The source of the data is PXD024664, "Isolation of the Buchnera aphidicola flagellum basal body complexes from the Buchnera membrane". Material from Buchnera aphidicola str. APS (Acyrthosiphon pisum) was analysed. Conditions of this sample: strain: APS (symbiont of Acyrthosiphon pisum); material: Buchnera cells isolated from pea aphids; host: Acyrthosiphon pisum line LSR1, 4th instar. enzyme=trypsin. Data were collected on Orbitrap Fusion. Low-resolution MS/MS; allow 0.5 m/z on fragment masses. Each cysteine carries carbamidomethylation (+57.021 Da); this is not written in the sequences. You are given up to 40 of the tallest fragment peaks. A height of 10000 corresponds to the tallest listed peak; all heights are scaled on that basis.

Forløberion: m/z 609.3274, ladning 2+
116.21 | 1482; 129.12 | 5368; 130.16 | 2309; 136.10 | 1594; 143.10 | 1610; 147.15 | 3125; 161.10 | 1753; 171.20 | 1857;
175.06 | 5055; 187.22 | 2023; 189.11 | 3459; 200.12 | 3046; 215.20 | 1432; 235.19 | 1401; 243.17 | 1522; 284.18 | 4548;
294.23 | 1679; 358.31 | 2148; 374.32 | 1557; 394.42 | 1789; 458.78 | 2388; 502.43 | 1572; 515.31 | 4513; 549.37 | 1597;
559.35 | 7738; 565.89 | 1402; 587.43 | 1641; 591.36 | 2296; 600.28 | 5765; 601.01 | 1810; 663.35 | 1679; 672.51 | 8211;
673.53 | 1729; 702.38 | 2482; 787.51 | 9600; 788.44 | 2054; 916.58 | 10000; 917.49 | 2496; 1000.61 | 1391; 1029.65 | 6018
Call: STLEDLGQAKR
Reliability: almost certain
Alternatives: none found
Modified residues: none; Molecular formula: C50H88N16O19; Precursor error: -0.8 ppm; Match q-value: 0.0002; Protein: Chaperonin GroEL (groEL, P25750); Protein positions: 312-322; Residues the ladder does not order: A9-K10
Peak assignments: 161.10 is a2+, 171.20 is b2-H2O+, 175.06 is y1+, 189.11 is b2+, 284.18 is b3-H2O+, 374.32 is y3+, 394.42 is y7++, 458.78 is y8++, 502.43 is y4+, 515.31 is y9++, 559.35 is y5+, 565.89 is y10++, 600.28 is prec-H2O++, 672.51 is y6+, 673.53 is y6+ isotope, 787.51 is y7+, 788.44 is y7+ isotope, 916.58 is y8+, 917.49 is y8+ isotope, 1029.65 is y9+